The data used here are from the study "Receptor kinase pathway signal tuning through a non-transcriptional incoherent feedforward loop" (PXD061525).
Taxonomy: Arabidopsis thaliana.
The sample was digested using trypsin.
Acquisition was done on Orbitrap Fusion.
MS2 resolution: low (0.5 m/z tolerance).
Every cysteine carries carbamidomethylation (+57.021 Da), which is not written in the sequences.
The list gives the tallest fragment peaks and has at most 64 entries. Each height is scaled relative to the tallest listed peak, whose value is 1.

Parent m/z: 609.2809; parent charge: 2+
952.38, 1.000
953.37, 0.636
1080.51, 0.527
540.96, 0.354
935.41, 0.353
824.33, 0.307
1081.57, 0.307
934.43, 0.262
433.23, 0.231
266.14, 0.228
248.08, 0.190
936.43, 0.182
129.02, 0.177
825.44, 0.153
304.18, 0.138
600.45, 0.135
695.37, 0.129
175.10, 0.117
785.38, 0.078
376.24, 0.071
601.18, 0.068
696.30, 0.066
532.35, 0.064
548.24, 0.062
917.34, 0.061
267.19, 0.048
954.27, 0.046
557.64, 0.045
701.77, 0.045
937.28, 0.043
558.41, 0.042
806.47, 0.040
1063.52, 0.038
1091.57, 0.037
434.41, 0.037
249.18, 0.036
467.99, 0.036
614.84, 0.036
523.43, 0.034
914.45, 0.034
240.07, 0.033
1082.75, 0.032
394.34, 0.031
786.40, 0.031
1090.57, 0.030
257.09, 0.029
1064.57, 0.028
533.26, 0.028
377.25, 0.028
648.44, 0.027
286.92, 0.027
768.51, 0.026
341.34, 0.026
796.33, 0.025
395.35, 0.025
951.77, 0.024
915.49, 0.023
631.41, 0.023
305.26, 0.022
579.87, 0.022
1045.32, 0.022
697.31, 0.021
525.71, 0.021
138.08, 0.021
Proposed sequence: HKQEFDEER
How sure: 0.99
Mods: none | Calculated mass: 1216.5473 Da | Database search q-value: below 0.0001 | Measured neutral mass: 1216.547 Da
What each peak is:
952.38, 1.000 y7
953.37, 0.636 y7 iso1
1080.51, 0.527 y8
540.96, 0.354 y8++
935.41, 0.353 y7-NH3
824.33, 0.307 y6
1081.57, 0.307 y8 iso1
934.43, 0.262 y7-H2O
433.23, 0.231 y3
266.14, 0.228 b2
248.08, 0.190 b2-H2O
936.43, 0.182 y7-NH3 iso1
129.02, 0.177 ?
825.44, 0.153 y6 iso1
304.18, 0.138 y2
600.45, 0.135 precursor-H2O++
695.37, 0.129 y5
175.10, 0.117 y1
785.38, 0.078 b6
376.24, 0.071 b3-H2O
601.18, 0.068 ?
696.30, 0.066 y5 iso1
532.35, 0.064 ?
548.24, 0.062 y4
917.34, 0.061 ?
267.19, 0.048 ?
954.27, 0.046 ?
557.64, 0.045 ?
701.77, 0.045 ?
937.28, 0.043 ?
558.41, 0.042 ?
806.47, 0.040 ?
1063.52, 0.038 y8-NH3
1091.57, 0.037 ?
434.41, 0.037 y3 iso1
249.18, 0.036 ?
467.99, 0.036 ?
614.84, 0.036 ?
523.43, 0.034 ?
914.45, 0.034 b7
240.07, 0.033 ?
1082.75, 0.032 ?
394.34, 0.031 b3
786.40, 0.031 b6 iso1
1090.57, 0.030 ?
257.09, 0.029 ?
1064.57, 0.028 y8-NH3 iso1
533.26, 0.028 ?
377.25, 0.028 ?
648.44, 0.027 ?
286.92, 0.027 ?
768.51, 0.026 ?
341.34, 0.026 ?
796.33, 0.025 ?
395.35, 0.025 ?
951.77, 0.024 ?
915.49, 0.023 b7 iso1
631.41, 0.023 ?
305.26, 0.022 ?
579.87, 0.022 ?
1045.32, 0.022 ?
697.31, 0.021 ?
525.71, 0.021 ?
138.08, 0.021 ?